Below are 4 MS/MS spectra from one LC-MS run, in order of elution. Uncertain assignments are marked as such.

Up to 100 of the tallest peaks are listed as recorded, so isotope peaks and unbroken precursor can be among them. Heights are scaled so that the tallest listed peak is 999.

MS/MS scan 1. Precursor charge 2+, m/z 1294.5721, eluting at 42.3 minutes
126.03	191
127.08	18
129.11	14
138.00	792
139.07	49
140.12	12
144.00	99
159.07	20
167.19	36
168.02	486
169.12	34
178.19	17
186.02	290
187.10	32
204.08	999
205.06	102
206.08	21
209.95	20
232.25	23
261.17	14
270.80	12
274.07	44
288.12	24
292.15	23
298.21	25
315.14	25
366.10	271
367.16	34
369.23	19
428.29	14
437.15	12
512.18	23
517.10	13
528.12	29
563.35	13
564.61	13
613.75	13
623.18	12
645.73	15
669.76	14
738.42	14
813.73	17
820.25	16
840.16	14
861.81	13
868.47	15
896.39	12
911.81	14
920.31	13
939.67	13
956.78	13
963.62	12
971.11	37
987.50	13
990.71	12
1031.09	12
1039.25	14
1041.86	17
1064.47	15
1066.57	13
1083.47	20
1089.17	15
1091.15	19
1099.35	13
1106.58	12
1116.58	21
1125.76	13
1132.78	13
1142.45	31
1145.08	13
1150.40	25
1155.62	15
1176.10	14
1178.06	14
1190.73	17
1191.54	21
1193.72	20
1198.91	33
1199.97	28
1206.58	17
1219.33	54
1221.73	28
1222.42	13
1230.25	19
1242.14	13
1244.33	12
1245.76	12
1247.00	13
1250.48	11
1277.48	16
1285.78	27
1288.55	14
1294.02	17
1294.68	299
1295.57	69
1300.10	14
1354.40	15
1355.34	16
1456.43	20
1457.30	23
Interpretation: HGSSSGSSSRYGQHGSGSRQ[+0.9840]SSGHGR, probability 30% / anything else, probability 70%
Annotation:
m/z 167.19: a2
m/z 232.25: y2
m/z 1116.58: y11
m/z 1150.40: b12
m/z 1285.78: p-H2O^2

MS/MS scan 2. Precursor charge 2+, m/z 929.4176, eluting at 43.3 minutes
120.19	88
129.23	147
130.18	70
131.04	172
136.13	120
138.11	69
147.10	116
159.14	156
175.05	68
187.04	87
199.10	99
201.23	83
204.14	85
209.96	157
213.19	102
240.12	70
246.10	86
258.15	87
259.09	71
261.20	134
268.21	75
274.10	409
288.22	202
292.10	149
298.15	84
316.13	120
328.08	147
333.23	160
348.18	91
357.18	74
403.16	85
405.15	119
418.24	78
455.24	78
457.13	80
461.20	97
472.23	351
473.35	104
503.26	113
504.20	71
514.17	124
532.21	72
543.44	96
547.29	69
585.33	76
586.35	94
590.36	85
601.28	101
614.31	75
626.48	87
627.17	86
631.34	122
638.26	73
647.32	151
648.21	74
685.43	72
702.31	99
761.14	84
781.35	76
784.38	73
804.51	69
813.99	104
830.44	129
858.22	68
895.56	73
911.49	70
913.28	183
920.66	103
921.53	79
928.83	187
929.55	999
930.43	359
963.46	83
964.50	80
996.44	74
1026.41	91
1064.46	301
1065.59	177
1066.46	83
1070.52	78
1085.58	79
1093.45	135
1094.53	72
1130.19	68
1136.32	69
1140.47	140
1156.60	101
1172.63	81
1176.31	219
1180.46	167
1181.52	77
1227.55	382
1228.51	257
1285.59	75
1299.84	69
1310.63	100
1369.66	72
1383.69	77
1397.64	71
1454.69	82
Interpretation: ESEQ[+0.9840]GVYTC[+57.0215]TAQGIWK, probability 99%
Calculated monoisotopic mass: 1856.8251 Da | Error: -2.4 ppm
Annotation:
m/z 129.23: y1-H2O
m/z 136.13: immonium Y
m/z 147.10: y1
m/z 159.14: immonium W
m/z 199.10: b2-H2O
m/z 316.13: y2-NH3
m/z 328.08: b3-H2O
m/z 333.23: y2
m/z 457.13: b4-H2O
m/z 503.26: y4
m/z 514.17: b5-H2O
m/z 532.21: b5
m/z 631.34: y5 or b6
m/z 685.43: y6-NH3
m/z 702.31: y6
m/z 895.56: b8
m/z 920.66: p-H2O^2
m/z 963.46: y8
m/z 1064.46: y9
m/z 1065.59: y9 iso1
m/z 1156.60: b10
m/z 1227.55: y10
m/z 1228.51: y10 iso1
m/z 1383.69: y12

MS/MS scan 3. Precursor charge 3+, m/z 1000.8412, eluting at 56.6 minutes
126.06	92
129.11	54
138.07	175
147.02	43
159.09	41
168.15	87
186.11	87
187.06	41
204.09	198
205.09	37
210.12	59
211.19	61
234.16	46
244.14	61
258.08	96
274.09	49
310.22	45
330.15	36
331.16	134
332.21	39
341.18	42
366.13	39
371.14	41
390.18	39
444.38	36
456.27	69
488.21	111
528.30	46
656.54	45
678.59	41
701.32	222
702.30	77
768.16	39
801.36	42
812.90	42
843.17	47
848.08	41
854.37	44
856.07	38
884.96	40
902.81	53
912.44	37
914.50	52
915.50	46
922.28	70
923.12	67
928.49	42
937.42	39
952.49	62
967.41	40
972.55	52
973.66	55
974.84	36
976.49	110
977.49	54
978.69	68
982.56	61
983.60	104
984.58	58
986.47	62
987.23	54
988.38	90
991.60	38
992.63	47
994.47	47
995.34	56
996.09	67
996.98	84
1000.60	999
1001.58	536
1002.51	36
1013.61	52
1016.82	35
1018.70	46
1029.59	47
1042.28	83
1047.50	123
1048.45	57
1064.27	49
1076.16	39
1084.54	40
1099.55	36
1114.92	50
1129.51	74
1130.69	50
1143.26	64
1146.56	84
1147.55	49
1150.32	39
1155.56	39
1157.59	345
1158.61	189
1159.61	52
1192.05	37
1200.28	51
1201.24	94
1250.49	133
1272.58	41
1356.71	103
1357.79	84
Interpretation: RSENVDSAEAVLKSELNIQNAVNENQK picked at isotope +1, probability 95%
Calculated monoisotopic mass: 2998.4956 Da
Annotation:
m/z 138.07: y2^2
m/z 147.02: y1
m/z 701.32: b6
m/z 702.30: b6 iso1
m/z 978.69: b18^2
m/z 988.38: b9
m/z 1042.28: b19^2 or b10-NH3
m/z 1099.55: b20^2
m/z 1150.32: y21^2
m/z 1157.59: y10

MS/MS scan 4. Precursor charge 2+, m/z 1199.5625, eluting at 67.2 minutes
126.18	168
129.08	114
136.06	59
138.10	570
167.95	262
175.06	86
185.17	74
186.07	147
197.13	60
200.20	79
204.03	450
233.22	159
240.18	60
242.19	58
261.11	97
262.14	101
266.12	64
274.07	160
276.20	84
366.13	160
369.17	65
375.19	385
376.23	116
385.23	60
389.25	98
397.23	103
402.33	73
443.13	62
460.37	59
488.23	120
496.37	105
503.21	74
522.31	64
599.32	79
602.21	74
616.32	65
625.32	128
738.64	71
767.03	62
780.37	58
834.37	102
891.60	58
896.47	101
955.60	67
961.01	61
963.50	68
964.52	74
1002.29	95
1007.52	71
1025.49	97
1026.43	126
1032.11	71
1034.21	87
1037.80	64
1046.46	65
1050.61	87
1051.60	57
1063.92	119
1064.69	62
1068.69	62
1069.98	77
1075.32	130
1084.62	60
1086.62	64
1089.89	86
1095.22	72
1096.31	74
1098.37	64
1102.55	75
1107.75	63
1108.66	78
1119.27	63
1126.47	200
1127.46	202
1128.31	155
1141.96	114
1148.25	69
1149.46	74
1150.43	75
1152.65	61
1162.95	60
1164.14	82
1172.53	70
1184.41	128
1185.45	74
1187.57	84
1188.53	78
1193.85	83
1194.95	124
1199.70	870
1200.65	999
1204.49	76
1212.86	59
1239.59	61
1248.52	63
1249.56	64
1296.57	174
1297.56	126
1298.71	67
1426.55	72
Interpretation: IFNIQLEDEGIYECEAENIR, probability 99%
Calculated monoisotopic mass: 2397.1158 Da | Error: -2.2 ppm
Annotation:
m/z 136.06: immonium Y
m/z 175.06: y1
m/z 233.22: a2
m/z 261.11: b2
m/z 375.19: b3
m/z 376.23: b3 iso1
m/z 385.23: y3-NH3
m/z 402.33: y3
m/z 460.37: a4
m/z 488.23: b4
m/z 599.32: b5-NH3
m/z 602.21: y5
m/z 616.32: b5
m/z 834.37: y7
m/z 955.60: b8-H2O
m/z 963.50: y8
m/z 1084.62: b9-H2O
m/z 1102.55: b9
m/z 1126.47: y9
m/z 1239.59: y10
m/z 1296.57: y11
m/z 1297.56: y11 iso1

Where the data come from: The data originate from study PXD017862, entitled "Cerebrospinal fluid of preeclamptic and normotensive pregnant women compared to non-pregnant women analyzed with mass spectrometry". organism=Homo sapiens. The study asks whether pregnancy-related proteins in cerebrospinal fluid are associated with preeclampsia. CSF collected at spinal anesthesia from preeclamptic women, normotensive pregnant women and non-pregnant women was compared by label-free proteomics. Recorded for this sample: material: cerebrospinal fluid; clinical group: non-pregnant. Digestion of the proteins employed trypsin. Instrument used: Orbitrap Fusion Lumos. Fragmentation used: HCD. MS2 resolution: low (0.5 m/z tolerance).